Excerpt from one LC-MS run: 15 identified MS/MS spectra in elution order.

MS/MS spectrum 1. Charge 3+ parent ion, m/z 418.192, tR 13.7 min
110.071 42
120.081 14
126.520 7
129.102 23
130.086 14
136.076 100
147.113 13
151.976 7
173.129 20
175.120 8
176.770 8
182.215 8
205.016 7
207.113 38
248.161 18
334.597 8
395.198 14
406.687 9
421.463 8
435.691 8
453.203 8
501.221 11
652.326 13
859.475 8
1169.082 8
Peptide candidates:
1) AYNDHGEAFTK - highly likely, 90%
Explained intensity: 71% | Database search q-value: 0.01 | Organism: Diaphorina citri
Marked peaks:
110.071 42 H immonium
120.081 14 F immonium
126.520 7 unknown
129.102 23 y1-H2O
130.086 14 y1-NH3
136.076 100 Y immonium
147.113 13 y1
151.976 7 unknown
173.129 20 unknown
175.120 8 unknown
176.770 8 unknown
182.215 8 unknown
205.016 7 unknown
207.113 38 a2
248.161 18 y2
334.597 8 unknown
395.198 14 y7++
406.687 9 unknown
421.463 8 unknown
435.691 8 unknown
453.203 8 unknown
501.221 11 y9-NH3++
652.326 13 y6
859.475 8 unknown
1169.082 8 unknown

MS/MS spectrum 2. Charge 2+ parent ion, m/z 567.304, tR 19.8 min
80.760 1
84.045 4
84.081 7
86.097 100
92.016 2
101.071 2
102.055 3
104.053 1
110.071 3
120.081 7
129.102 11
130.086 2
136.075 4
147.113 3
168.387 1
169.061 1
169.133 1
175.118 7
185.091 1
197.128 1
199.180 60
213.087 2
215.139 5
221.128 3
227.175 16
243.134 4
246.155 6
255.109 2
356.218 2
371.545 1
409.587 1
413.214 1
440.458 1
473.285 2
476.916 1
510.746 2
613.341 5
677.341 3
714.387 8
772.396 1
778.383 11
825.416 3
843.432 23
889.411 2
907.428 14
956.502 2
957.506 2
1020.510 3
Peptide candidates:
1) IIETGM[+15.9949]NIAR - almost certain, 99%
Explained intensity: 80% | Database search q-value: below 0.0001 | Organism: Diaphorina citri
Marked peaks:
80.760 1 unknown
84.045 4 E-H2O immonium
84.081 7 unknown
86.097 100 L/I immonium
92.016 2 unknown
101.071 2 unknown
102.055 3 E immonium
104.053 1 M immonium
110.071 3 unknown
120.081 7 unknown
129.102 11 unknown
130.086 2 unknown
136.075 4 unknown
147.113 3 unknown
168.387 1 unknown
169.061 1 unknown
169.133 1 unknown
175.118 7 y1
185.091 1 unknown
197.128 1 unknown
199.180 60 a2
213.087 2 unknown
215.139 5 internal-IE-CO
221.128 3 unknown
227.175 16 b2
243.134 4 internal-IE
246.155 6 y2
255.109 2 unknown
356.218 2 b3
371.545 1 unknown
409.587 1 unknown
413.214 1 unknown
440.458 1 unknown
473.285 2 y4
476.916 1 unknown
510.746 2 unknown
613.341 5 y6-CH4SO
677.341 3 y6
714.387 8 y7-CH4SO
772.396 1 unknown
778.383 11 y7
825.416 3 unknown
843.432 23 y8-CH4SO
889.411 2 y8-H2O
907.428 14 y8
956.502 2 unknown
957.506 2 unknown
1020.510 3 y9

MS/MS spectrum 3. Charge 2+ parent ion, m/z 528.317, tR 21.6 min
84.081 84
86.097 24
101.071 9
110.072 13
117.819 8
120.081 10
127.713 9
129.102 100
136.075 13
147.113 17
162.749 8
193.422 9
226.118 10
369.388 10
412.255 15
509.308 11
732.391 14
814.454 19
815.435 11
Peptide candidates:
1) KLTFGPPPAK - highly likely, 90%
Explained intensity: 71% | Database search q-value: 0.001 | Organism: Diaphorina citri
Marked peaks:
84.081 84 K-NH3 immonium
86.097 24 L/I immonium
101.071 9 unknown
110.072 13 unknown
117.819 8 unknown
120.081 10 F immonium
127.713 9 unknown
129.102 100 y1-H2O
136.075 13 unknown
147.113 17 y1
162.749 8 unknown
193.422 9 unknown
226.118 10 unknown
369.388 10 unknown
412.255 15 y4
509.308 11 y5
732.391 14 unknown
814.454 19 y8
815.435 11 unknown

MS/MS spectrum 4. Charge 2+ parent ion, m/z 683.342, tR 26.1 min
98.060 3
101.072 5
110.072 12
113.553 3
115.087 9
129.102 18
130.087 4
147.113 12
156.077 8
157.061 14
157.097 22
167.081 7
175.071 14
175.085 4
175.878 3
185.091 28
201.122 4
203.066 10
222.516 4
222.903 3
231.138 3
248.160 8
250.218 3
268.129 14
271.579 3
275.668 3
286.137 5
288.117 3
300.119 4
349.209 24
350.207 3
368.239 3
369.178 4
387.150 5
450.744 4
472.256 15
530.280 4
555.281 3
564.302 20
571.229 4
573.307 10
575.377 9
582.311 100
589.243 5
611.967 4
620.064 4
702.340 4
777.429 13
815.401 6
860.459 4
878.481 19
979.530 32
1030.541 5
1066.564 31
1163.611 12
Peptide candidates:
1) SDPSTTSDLITTK - almost certain, 99%
Explained intensity: 71% | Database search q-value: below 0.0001 | Organism: Diaphorina citri
Marked peaks:
98.060 3 unknown
101.072 5 unknown
110.072 12 unknown
113.553 3 unknown
115.087 9 unknown
129.102 18 y1-H2O
130.087 4 y1-NH3
147.113 12 y1
156.077 8 unknown
157.061 14 unknown
157.097 22 internal-PS-CO
167.081 7 internal-PS-H2O
175.071 14 a2
175.085 4 unknown
175.878 3 unknown
185.091 28 internal-PS
201.122 4 unknown
203.066 10 b2
222.516 4 unknown
222.903 3 unknown
231.138 3 unknown
248.160 8 y2
250.218 3 unknown
268.129 14 internal-PST-H2O
271.579 3 unknown
275.668 3 unknown
286.137 5 internal-PST
288.117 3 unknown
300.119 4 b3
349.209 24 y3
350.207 3 unknown
368.239 3 unknown
369.178 4 unknown
387.150 5 b4
450.744 4 unknown
472.256 15 unknown
530.280 4 unknown
555.281 3 unknown
564.302 20 unknown
571.229 4 b6-H2O
573.307 10 y11-H2O++
575.377 9 y5
582.311 100 y11++
589.243 5 b6
611.967 4 unknown
620.064 4 unknown
702.340 4 unknown
777.429 13 y7
815.401 6 unknown
860.459 4 unknown
878.481 19 y8
979.530 32 y9
1030.541 5 unknown
1066.564 31 y10
1163.611 12 y11

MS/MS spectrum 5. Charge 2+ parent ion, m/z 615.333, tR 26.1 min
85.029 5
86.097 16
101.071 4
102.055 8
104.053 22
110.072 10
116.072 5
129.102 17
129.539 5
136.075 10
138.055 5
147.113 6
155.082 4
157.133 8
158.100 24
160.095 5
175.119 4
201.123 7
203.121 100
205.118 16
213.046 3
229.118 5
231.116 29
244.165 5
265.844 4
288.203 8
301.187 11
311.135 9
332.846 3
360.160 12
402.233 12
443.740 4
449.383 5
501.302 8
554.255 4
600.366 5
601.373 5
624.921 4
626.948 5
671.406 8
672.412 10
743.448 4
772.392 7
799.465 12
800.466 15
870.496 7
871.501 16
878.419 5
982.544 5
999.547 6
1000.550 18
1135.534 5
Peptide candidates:
1) MVEAGAAVVTGPK - almost certain, 99%
Explained intensity: 52% | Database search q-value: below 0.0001 | Organism: Diaphorina citri
Marked peaks:
85.029 5 unknown
86.097 16 unknown
101.071 4 unknown
102.055 8 E immonium
104.053 22 M immonium
110.072 10 unknown
116.072 5 unknown
129.102 17 y1-H2O
129.539 5 unknown
136.075 10 unknown
138.055 5 unknown
147.113 6 y1
155.082 4 internal-GP
157.133 8 unknown
158.100 24 unknown
160.095 5 unknown
175.119 4 unknown
201.123 7 internal-VT
203.121 100 a2
205.118 16 unknown
213.046 3 unknown
229.118 5 internal-VE
231.116 29 b2
244.165 5 y2
265.844 4 unknown
288.203 8 unknown
301.187 11 y3
311.135 9 unknown
332.846 3 unknown
360.160 12 b3
402.233 12 y4
443.740 4 unknown
449.383 5 unknown
501.302 8 y5
554.255 4 unknown
600.366 5 y6
601.373 5 unknown
624.921 4 unknown
626.948 5 unknown
671.406 8 y7
672.412 10 unknown
743.448 4 unknown
772.392 7 unknown
799.465 12 y9
800.466 15 unknown
870.496 7 y10
871.501 16 unknown
878.419 5 unknown
982.544 5 unknown
999.547 6 y11
1000.550 18 unknown
1135.534 5 unknown

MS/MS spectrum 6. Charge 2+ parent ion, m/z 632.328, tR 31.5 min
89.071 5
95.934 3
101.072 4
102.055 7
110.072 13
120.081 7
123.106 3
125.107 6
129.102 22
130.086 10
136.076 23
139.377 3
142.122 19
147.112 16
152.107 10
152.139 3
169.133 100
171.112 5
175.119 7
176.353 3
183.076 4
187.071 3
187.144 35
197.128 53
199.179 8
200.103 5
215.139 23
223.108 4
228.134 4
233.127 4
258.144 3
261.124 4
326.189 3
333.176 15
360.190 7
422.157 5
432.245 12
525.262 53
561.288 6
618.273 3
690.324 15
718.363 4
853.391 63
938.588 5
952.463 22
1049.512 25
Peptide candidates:
1) LTPVYEEVGEK - almost certain, 99%
Explained intensity: 64% | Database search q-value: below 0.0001
Marked peaks:
89.071 5 unknown
95.934 3 unknown
101.072 4 unknown
102.055 7 E immonium
110.072 13 unknown
120.081 7 unknown
123.106 3 unknown
125.107 6 unknown
129.102 22 y1-H2O
130.086 10 y1-NH3
136.076 23 Y immonium
139.377 3 unknown
142.122 19 unknown
147.112 16 y1
152.107 10 unknown
152.139 3 unknown
169.133 100 unknown
171.112 5 unknown
175.119 7 unknown
176.353 3 unknown
183.076 4 unknown
187.071 3 internal-GE
187.144 35 a2
197.128 53 b2-H2O
199.179 8 unknown
200.103 5 unknown
215.139 23 b2
223.108 4 unknown
228.134 4 unknown
233.127 4 unknown
258.144 3 y2-H2O
261.124 4 unknown
326.189 3 unknown
333.176 15 y3
360.190 7 internal-PVY
422.157 5 internal-YEE
432.245 12 y4
525.262 53 y9++
561.288 6 y5
618.273 3 internal-PVYEE
690.324 15 y6
718.363 4 unknown
853.391 63 y7
938.588 5 unknown
952.463 22 y8
1049.512 25 y9

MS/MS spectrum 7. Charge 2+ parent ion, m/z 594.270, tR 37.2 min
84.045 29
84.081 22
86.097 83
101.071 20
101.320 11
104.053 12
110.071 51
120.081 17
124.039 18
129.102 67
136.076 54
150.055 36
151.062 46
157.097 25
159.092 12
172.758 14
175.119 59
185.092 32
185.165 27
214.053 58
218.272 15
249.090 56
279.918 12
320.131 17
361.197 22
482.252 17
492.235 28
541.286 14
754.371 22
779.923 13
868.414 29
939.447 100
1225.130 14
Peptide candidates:
1) TM[+15.9949]ANYVMWR - almost certain, 99%
Explained intensity: 42% | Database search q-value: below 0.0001
Marked peaks:
84.045 29 unknown
84.081 22 unknown
86.097 83 unknown
101.071 20 unknown
101.320 11 unknown
104.053 12 M immonium
110.071 51 unknown
120.081 17 unknown
124.039 18 unknown
129.102 67 unknown
136.076 54 Y immonium
150.055 36 unknown
151.062 46 unknown
157.097 25 unknown
159.092 12 W immonium
172.758 14 unknown
175.119 59 y1
185.092 32 b2-CH4SO
185.165 27 unknown
214.053 58 unknown
218.272 15 unknown
249.090 56 b2
279.918 12 unknown
320.131 17 b3
361.197 22 y2
482.252 17 unknown
492.235 28 y3
541.286 14 unknown
754.371 22 y5
779.923 13 unknown
868.414 29 y6
939.447 100 y7
1225.130 14 unknown

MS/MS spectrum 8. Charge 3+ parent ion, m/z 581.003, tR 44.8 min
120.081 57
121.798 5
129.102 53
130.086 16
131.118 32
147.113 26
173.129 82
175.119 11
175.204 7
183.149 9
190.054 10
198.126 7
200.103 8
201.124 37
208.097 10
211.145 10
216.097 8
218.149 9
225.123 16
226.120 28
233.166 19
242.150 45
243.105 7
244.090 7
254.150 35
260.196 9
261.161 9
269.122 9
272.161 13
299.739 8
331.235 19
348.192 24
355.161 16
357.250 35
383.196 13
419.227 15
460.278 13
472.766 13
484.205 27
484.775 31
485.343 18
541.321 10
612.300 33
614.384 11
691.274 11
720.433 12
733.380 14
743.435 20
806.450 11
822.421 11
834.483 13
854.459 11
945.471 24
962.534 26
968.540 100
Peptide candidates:
1) IQASLFLPQEEKPLK - almost certain, 99%
Explained intensity: 56% | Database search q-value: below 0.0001 | Organism: Diaphorina citri
Marked peaks:
120.081 57 F immonium
121.798 5 unknown
129.102 53 y1-H2O
130.086 16 y1-NH3
131.118 32 unknown
147.113 26 y1
173.129 82 unknown
175.119 11 unknown
175.204 7 unknown
183.149 9 unknown
190.054 10 unknown
198.126 7 unknown
200.103 8 unknown
201.124 37 unknown
208.097 10 unknown
211.145 10 unknown
216.097 8 unknown
218.149 9 unknown
225.123 16 b2-NH3
226.120 28 unknown
233.166 19 unknown
242.150 45 b2
243.105 7 unknown
244.090 7 unknown
254.150 35 internal-ASL-H2O
260.196 9 y2
261.161 9 unknown
269.122 9 unknown
272.161 13 internal-ASL
299.739 8 unknown
331.235 19 unknown
348.192 24 internal-SLF
355.161 16 internal-PQE
357.250 35 y3
383.196 13 b4-NH3
419.227 15 internal-ASLF
460.278 13 unknown
472.766 13 unknown
484.205 27 internal-PQEE
484.775 31 y8++
485.343 18 y4
541.321 10 y9++
612.300 33 internal-PQEEK
614.384 11 y5
691.274 11 unknown
720.433 12 unknown
733.380 14 unknown
743.435 20 y6
806.450 11 unknown
822.421 11 unknown
834.483 13 unknown
854.459 11 y7-NH3
945.471 24 unknown
962.534 26 unknown
968.540 100 y8

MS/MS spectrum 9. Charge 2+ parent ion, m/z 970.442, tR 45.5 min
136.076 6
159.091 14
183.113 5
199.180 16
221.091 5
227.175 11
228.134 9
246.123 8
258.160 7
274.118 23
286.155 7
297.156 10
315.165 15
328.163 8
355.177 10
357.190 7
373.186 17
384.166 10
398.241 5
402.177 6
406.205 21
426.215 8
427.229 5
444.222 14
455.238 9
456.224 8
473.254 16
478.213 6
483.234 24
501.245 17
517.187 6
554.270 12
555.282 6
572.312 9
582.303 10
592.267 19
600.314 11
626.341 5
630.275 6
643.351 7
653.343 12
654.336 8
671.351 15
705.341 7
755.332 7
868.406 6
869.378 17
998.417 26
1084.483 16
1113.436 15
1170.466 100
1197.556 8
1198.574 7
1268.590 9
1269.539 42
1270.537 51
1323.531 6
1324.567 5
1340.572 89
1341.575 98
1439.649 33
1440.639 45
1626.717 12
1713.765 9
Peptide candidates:
1) AGVSWVAVGDENYGEGSSR - almost certain, 99%
Explained intensity: 73% | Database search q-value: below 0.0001 | Organism: Diaphorina citri
Marked peaks:
136.076 6 Y immonium
159.091 14 W immonium
183.113 5 unknown
199.180 16 unknown
221.091 5 internal-YG
227.175 11 unknown
228.134 9 b3
246.123 8 internal-SW-CO
258.160 7 internal-WV-CO
274.118 23 internal-SW
286.155 7 internal-WV
297.156 10 b4-H2O
315.165 15 b4
328.163 8 unknown
355.177 10 internal-VSW-H2O
357.190 7 internal-WVA
373.186 17 internal-VSW
384.166 10 unknown
398.241 5 unknown
402.177 6 unknown
406.205 21 y4
426.215 8 unknown
427.229 5 unknown
444.222 14 internal-SWVA
455.238 9 unknown
456.224 8 unknown
473.254 16 a5
478.213 6 unknown
483.234 24 b5-H2O
501.245 17 b5
517.187 6 unknown
554.270 12 unknown
555.282 6 unknown
572.312 9 unknown
582.303 10 b6-H2O
592.267 19 y6
600.314 11 b6
626.341 5 unknown
630.275 6 unknown
643.351 7 unknown
653.343 12 b7-H2O
654.336 8 unknown
671.351 15 b7
705.341 7 unknown
755.332 7 y7
868.406 6 unknown
869.378 17 y8
998.417 26 y9
1084.483 16 unknown
1113.436 15 y10
1170.466 100 y11
1197.556 8 unknown
1198.574 7 unknown
1268.590 9 unknown
1269.539 42 y12
1270.537 51 y12 iso1
1323.531 6 unknown
1324.567 5 unknown
1340.572 89 y13
1341.575 98 y13 iso1
1439.649 33 y14
1440.639 45 unknown
1626.717 12 unknown
1713.765 9 unknown

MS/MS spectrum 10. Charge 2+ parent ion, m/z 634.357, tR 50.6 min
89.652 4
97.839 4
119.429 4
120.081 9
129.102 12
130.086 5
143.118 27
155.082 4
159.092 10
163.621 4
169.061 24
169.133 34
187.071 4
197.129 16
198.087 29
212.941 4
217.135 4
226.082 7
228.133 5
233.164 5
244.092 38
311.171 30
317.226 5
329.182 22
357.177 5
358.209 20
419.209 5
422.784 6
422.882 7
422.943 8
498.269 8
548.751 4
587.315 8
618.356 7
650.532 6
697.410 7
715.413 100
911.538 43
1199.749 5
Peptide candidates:
1) EGGIPVPPFGVAK - highly likely, 90%
Explained intensity: 65% | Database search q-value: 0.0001 | Organism: Diaphorina citri
Marked peaks:
89.652 4 unknown
97.839 4 unknown
119.429 4 unknown
120.081 9 F immonium
129.102 12 y1-H2O
130.086 5 y1-NH3
143.118 27 unknown
155.082 4 unknown
159.092 10 unknown
163.621 4 unknown
169.061 24 b2-H2O
169.133 34 internal-PV-CO
187.071 4 b2
197.129 16 internal-PV
198.087 29 unknown
212.941 4 unknown
217.135 4 unknown
226.082 7 b3-H2O
228.133 5 internal-GGI
233.164 5 unknown
244.092 38 b3
311.171 30 unknown
317.226 5 unknown
329.182 22 a4
357.177 5 b4
358.209 20 y7++
419.209 5 unknown
422.784 6 unknown
422.882 7 unknown
422.943 8 unknown
498.269 8 internal-PPFGV
548.751 4 unknown
587.315 8 unknown
618.356 7 y6
650.532 6 unknown
697.410 7 unknown
715.413 100 y7
911.538 43 y9
1199.749 5 unknown

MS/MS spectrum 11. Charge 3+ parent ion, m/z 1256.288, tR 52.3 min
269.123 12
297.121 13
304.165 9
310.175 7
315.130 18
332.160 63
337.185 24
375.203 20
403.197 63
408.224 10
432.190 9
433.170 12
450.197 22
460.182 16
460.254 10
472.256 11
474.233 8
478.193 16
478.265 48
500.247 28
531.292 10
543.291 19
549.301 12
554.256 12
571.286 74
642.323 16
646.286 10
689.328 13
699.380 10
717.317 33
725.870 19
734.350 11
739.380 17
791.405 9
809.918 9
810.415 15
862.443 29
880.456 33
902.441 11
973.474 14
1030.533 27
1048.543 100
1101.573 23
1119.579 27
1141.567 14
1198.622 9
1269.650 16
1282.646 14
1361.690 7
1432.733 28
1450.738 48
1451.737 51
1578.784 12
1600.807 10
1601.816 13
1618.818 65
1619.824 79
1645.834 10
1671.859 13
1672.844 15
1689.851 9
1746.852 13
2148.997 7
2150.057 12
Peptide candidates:
1) EGGAYPAAPAYKPAYAPAPAYAPAPAYAPAPAYAPAYK - highly likely, 90%
Explained intensity: 70% | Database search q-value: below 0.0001 | Organism: Diaphorina citri
Marked peaks:
269.123 12 unknown
297.121 13 b4-H2O
304.165 9 unknown
310.175 7 y2
315.130 18 b4
332.160 63 internal-AYP
337.185 24 internal-PAAP
375.203 20 unknown
403.197 63 internal-AYPA
408.224 10 internal-PAAPA
432.190 9 unknown
433.170 12 unknown
450.197 22 a5
460.182 16 b5-H2O
460.254 10 y4-H2O
472.256 11 unknown
474.233 8 unknown
478.193 16 b5
478.265 48 y4
500.247 28 internal-PAYAP
531.292 10 unknown
543.291 19 unknown
549.301 12 y5
554.256 12 unknown
571.286 74 internal-PAAPAY
642.323 16 unknown
646.286 10 b7
689.328 13 a8
699.380 10 unknown
717.317 33 b8
725.870 19 y14++
734.350 11 unknown
739.380 17 unknown
791.405 9 unknown
809.918 9 y16++
810.415 15 y16++ iso1
862.443 29 unknown
880.456 33 y8
902.441 11 unknown
973.474 14 unknown
1030.533 27 unknown
1048.543 100 y10
1101.573 23 unknown
1119.579 27 y11
1141.567 14 unknown
1198.622 9 unknown
1269.650 16 unknown
1282.646 14 y12
1361.690 7 unknown
1432.733 28 unknown
1450.738 48 y14
1451.737 51 y14 iso1
1578.784 12 unknown
1600.807 10 unknown
1601.816 13 y16-NH3
1618.818 65 y16
1619.824 79 y16 iso1
1645.834 10 unknown
1671.859 13 unknown
1672.844 15 y17-NH3
1689.851 9 y17
1746.852 13 b18
2148.997 7 unknown
2150.057 12 unknown

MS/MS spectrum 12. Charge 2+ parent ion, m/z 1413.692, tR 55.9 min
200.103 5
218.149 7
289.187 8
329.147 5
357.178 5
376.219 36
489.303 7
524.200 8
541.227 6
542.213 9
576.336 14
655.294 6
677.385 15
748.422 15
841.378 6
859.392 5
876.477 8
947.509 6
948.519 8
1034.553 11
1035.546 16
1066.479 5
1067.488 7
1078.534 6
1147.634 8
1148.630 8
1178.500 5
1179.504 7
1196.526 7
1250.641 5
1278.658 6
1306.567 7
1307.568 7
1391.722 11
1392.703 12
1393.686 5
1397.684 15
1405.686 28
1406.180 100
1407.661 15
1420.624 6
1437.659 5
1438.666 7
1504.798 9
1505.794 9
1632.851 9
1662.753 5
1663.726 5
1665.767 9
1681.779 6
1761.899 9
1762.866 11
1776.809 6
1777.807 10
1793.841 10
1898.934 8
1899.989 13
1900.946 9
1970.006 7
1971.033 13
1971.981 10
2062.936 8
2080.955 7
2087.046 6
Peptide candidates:
1) QAETELADAHEQLNELSAQATSISAAK - almost certain, 99%
Explained intensity: 31% | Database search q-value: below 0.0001 | Organism: Diaphorina citri
Marked peaks:
200.103 5 b2
218.149 7 y2
289.187 8 y3
329.147 5 b3
357.178 5 internal-LNE
376.219 36 y4
489.303 7 y5
524.200 8 unknown
541.227 6 b5-H2O
542.213 9 b5-NH3
576.336 14 y6
655.294 6 b6-NH3
677.385 15 y7
748.422 15 y8
841.378 6 unknown
859.392 5 unknown
876.477 8 y9
947.509 6 y10
948.519 8 unknown
1034.553 11 y11
1035.546 16 unknown
1066.479 5 b10
1067.488 7 unknown
1078.534 6 unknown
1147.634 8 y12
1148.630 8 y12 iso1
1178.500 5 b11-NH3
1179.504 7 b11-NH3 iso1
1196.526 7 unknown
1250.641 5 unknown
1278.658 6 unknown
1306.567 7 b12-NH3
1307.568 7 b12-NH3 iso1
1391.722 11 unknown
1392.703 12 unknown
1393.686 5 unknown
1397.684 15 unknown
1405.686 28 unknown
1406.180 100 unknown
1407.661 15 unknown
1420.624 6 unknown
1437.659 5 unknown
1438.666 7 unknown
1504.798 9 unknown
1505.794 9 unknown
1632.851 9 unknown
1662.753 5 unknown
1663.726 5 unknown
1665.767 9 unknown
1681.779 6 unknown
1761.899 9 unknown
1762.866 11 unknown
1776.809 6 unknown
1777.807 10 unknown
1793.841 10 unknown
1898.934 8 unknown
1899.989 13 unknown
1900.946 9 unknown
1970.006 7 unknown
1971.033 13 unknown
1971.981 10 unknown
2062.936 8 unknown
2080.955 7 unknown
2087.046 6 unknown

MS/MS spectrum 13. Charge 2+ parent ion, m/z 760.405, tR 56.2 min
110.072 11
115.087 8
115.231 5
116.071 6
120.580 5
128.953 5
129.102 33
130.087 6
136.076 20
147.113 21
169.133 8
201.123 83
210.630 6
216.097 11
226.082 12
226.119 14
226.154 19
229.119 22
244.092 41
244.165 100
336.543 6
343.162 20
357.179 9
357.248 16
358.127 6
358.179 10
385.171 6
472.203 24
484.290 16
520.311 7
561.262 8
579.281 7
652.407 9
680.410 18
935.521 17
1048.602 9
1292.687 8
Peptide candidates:
1) DINELSQSIYIPK - almost certain, 99%
Explained intensity: 74% | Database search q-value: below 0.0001 | Organism: Diaphorina citri
Marked peaks:
110.072 11 unknown
115.087 8 unknown
115.231 5 unknown
116.071 6 unknown
120.580 5 unknown
128.953 5 unknown
129.102 33 y1-H2O
130.087 6 y1-NH3
136.076 20 Y immonium
147.113 21 y1
169.133 8 unknown
201.123 83 a2
210.630 6 unknown
216.097 11 internal-SQ
226.082 12 internal-NE-H2O
226.119 14 unknown
226.154 19 y2-H2O
229.119 22 b2
244.092 41 internal-NE
244.165 100 y2
336.543 6 unknown
343.162 20 b3
357.179 9 internal-INE
357.248 16 y3
358.127 6 unknown
358.179 10 unknown
385.171 6 unknown
472.203 24 b4
484.290 16 unknown
520.311 7 y4
561.262 8 unknown
579.281 7 unknown
652.407 9 unknown
680.410 18 unknown
935.521 17 y8
1048.602 9 y9
1292.687 8 unknown

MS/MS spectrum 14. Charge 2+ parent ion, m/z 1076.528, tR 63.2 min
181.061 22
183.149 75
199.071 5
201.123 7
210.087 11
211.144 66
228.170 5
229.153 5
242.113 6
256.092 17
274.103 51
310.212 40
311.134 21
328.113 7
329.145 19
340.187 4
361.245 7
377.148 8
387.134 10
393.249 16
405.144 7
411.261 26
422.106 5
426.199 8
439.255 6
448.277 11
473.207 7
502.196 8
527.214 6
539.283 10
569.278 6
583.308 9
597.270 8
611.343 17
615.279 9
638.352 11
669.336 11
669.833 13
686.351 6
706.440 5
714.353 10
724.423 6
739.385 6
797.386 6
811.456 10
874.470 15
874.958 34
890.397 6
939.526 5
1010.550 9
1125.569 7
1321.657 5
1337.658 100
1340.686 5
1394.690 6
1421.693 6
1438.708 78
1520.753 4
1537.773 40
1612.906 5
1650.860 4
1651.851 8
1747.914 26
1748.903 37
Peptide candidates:
1) ESGMPIVTPDDAQSLYSTLK - almost certain, 99%
Explained intensity: 75% | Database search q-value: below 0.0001
Marked peaks:
181.061 22 unknown
183.149 75 internal-PI-CO
199.071 5 b2-H2O
201.123 7 internal-VT
210.087 11 unknown
211.144 66 internal-PI
228.170 5 unknown
229.153 5 unknown
242.113 6 unknown
256.092 17 b3-H2O
274.103 51 b3
310.212 40 internal-PIV
311.134 21 unknown
328.113 7 internal-PDD
329.145 19 unknown
340.187 4 unknown
361.245 7 y3
377.148 8 a4
387.134 10 b4-H2O
393.249 16 unknown
405.144 7 b4
411.261 26 internal-PIVT
422.106 5 unknown
426.199 8 unknown
439.255 6 unknown
448.277 11 y4
473.207 7 unknown
502.196 8 b5
527.214 6 internal-PDDAQ
539.283 10 unknown
569.278 6 unknown
583.308 9 unknown
597.270 8 b6-H2O
611.343 17 y5
615.279 9 b6
638.352 11 unknown
669.336 11 y12++
669.833 13 y12++ iso1
686.351 6 a7
706.440 5 unknown
714.353 10 b7
724.423 6 y6
739.385 6 unknown
797.386 6 b8-H2O
811.456 10 y7
874.470 15 unknown
874.958 34 unknown
890.397 6 unknown
939.526 5 unknown
1010.550 9 y9
1125.569 7 y10
1321.657 5 unknown
1337.658 100 y12
1340.686 5 unknown
1394.690 6 unknown
1421.693 6 y13-NH3
1438.708 78 y13
1520.753 4 y14-NH3
1537.773 40 y14
1612.906 5 unknown
1650.860 4 y15
1651.851 8 y15 iso1
1747.914 26 y16
1748.903 37 y16 iso1

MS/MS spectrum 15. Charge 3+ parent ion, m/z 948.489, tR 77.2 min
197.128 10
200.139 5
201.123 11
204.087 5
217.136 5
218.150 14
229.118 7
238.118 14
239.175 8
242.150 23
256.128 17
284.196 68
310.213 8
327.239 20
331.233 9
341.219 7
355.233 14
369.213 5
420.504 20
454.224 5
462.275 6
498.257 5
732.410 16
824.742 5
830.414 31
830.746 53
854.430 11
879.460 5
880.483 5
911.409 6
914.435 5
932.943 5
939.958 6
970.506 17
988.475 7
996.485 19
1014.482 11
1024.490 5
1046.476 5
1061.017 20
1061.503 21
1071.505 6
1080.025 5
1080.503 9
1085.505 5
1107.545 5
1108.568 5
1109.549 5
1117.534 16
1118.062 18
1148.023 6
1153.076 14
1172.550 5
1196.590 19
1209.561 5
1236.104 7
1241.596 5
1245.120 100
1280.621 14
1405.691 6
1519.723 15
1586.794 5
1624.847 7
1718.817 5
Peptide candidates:
1) LGLAPSALENYQTMLRDPTFYMIAK - almost certain, 99%
Explained intensity: 54% | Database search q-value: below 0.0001 | Organism: Diaphorina citri
Marked peaks:
197.128 10 unknown
200.139 5 y2-H2O
201.123 11 y2-NH3
204.087 5 unknown
217.136 5 unknown
218.150 14 y2
229.118 7 unknown
238.118 14 internal-APS-H2O
239.175 8 unknown
242.150 23 internal-GLA
256.128 17 internal-APS
284.196 68 b3
310.213 8 unknown
327.239 20 a4
331.233 9 y3
341.219 7 unknown
355.233 14 b4
369.213 5 internal-LAPS
420.504 20 unknown
454.224 5 unknown
462.275 6 y4
498.257 5 internal-PSALE
732.410 16 unknown
824.742 5 unknown
830.414 31 unknown
830.746 53 unknown
854.430 11 unknown
879.460 5 unknown
880.483 5 unknown
911.409 6 unknown
914.435 5 unknown
932.943 5 unknown
939.958 6 unknown
970.506 17 y8
988.475 7 unknown
996.485 19 y16++
1014.482 11 unknown
1024.490 5 unknown
1046.476 5 unknown
1061.017 20 y17++
1061.503 21 unknown
1071.505 6 unknown
1080.025 5 unknown
1080.503 9 unknown
1085.505 5 unknown
1107.545 5 unknown
1108.568 5 y18-H2O++
1109.549 5 unknown
1117.534 16 y18++
1118.062 18 unknown
1148.023 6 unknown
1153.076 14 y19++
1172.550 5 unknown
1196.590 19 y20++
1209.561 5 unknown
1236.104 7 y21-H2O++
1241.596 5 unknown
1245.120 100 y21++
1280.621 14 y22++
1405.691 6 unknown
1519.723 15 unknown
1586.794 5 y13
1624.847 7 unknown
1718.817 5 unknown

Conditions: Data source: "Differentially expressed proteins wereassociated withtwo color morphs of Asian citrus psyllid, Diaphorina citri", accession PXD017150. Sample species: Diaphorina citri. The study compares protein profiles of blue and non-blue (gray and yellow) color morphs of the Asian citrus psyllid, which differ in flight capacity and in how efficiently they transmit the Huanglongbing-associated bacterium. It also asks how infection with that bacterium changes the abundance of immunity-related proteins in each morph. Whole psyllids cryoground, TCA/acetone precipitation, urea/TEAB resuspension, DTT reduction, MMTS alkylation, trypsin digestion, MCX SPE cleanup; LC-MS/MS on a Q Exactive. Digestion: trypsin. Instrument for these spectra: Q Exactive.